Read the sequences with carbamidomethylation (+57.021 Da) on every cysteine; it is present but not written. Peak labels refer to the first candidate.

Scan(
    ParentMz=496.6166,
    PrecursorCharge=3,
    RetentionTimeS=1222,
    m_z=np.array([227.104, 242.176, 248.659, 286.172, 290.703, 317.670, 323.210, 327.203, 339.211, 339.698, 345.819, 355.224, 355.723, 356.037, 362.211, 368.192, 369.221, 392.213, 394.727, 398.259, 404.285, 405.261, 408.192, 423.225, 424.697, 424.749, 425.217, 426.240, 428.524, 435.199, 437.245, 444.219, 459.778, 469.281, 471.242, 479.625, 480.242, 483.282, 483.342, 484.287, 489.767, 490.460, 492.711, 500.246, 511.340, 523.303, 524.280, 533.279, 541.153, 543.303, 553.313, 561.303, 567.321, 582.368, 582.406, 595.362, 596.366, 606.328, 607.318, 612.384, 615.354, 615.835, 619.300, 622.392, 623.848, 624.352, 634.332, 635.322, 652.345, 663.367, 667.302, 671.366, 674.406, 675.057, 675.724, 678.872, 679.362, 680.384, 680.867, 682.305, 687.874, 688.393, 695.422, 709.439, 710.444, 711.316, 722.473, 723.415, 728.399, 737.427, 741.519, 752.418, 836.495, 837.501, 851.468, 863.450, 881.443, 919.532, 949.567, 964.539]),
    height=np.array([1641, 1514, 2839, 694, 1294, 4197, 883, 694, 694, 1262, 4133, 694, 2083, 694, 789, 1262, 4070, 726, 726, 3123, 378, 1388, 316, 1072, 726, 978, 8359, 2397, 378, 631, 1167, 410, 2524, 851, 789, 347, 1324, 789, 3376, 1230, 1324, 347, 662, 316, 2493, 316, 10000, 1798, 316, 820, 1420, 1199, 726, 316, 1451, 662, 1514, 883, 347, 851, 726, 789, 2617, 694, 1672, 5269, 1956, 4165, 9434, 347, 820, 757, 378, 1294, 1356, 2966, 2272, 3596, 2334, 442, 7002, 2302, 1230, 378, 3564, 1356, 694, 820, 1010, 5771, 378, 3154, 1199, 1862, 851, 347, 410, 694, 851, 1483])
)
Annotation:
| m/z | ion |
|---|---|
| 425.217 | y3 +YSR |
| 524.280 | y4 +V |
| 652.345 | y5 +Q |
| 623.848 | y10^2 |
| 687.874 | y11^2 +Q |
| 511.340 | b4 |
| 737.427 | b6 +PE |
| 369.221 | b6^2 |
| 836.495 | b7 +V |
| 964.539 | b8 +Q |
| 408.192 | y3-NH3 |
| 634.332 | y5-H2O |
| 635.322 | y5-NH3 |
| 317.670 | y5-H2O^2 |
| 480.242 | y8-H2O^2 |
| 678.872 | y11-H2O^2 |
| 679.362 | y11-NH3^2 |
| 523.303 | b9-H2O^2 |
| 483.342 | a4 |
| 227.104 | internal-PE |
| 327.203 | internal-VQV |
What it could be: {"IQRIPEVQVYSR": "very high"}
PTMs: none
Intensity explained: 44%
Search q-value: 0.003
Order taken from the database: R3-I4, P5-E6, Y10-R12

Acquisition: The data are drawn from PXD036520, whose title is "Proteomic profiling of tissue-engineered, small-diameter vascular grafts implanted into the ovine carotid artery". The sample was taken from Ovis aries. The digest was prepared with trypsin. Acquired on timsTOF Pro.